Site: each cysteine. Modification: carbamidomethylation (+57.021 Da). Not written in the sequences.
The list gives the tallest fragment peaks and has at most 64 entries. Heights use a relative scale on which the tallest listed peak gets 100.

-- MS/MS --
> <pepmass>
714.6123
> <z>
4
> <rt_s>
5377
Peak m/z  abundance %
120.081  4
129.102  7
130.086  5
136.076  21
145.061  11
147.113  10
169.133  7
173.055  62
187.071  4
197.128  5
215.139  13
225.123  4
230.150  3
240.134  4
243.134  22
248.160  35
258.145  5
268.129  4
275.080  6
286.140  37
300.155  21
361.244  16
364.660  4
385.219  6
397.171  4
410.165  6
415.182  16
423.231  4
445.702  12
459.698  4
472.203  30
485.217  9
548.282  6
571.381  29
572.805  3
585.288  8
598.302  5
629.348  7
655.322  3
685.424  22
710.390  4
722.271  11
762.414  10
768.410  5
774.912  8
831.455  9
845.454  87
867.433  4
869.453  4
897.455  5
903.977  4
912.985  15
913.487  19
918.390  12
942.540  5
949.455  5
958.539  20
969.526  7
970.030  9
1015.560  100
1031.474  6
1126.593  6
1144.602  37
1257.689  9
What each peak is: y1 +K (147.113), y2 +T (248.160), y3 +H (385.219), y4 +Y (548.282), y6 +TI (762.414), y8 +PV (958.539), y12++ (710.390), y13++ +E (774.912), y14++ +L (831.455), y15++ +Y (912.985), y16++ +I (969.526), b5 (722.271), b6++ +P (410.165), b7 +V (918.390), b7++ (459.698), b8 +I (1031.474), b15++ (949.455), y1-H2O (129.102), y1-NH3 (130.086), y2-H2O (230.150), y15-H2O++ (903.977), internal LEG (300.155), immonium F (120.081), immonium Y (136.076), y15++ 13C (913.487), y16++ 13C (970.030)
Leading candidate: YFHNCPVIYLEGRTFPVTIYHTK (very high)
Calculated monoisotopic mass: 2854.4265 Da
Precursor error: -2.2 ppm
Matched intensity: 30%
Source protein: RNA helicase (LOC113501367, A0A7E5WDN9)
Protein positions: 246-268
Organism: Trichoplusia ni

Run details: The biological source of the sample is Trichoplusia ni. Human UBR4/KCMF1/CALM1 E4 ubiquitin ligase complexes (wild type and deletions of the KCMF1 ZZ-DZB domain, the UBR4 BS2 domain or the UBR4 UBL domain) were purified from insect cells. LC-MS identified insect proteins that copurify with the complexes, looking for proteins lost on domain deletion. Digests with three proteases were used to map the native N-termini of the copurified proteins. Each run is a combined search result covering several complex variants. Recorded for this sample: strain: High Five cells; material: purified recombinant human UBR4/KCMF1/CALM1 complex with copurified insect proteins; extract: HisTrap affinity and size-exclusion purification. Proteins were cut into peptides with trypsin. MS2 spectra: HCD, acquired on Orbitrap Exploris 480.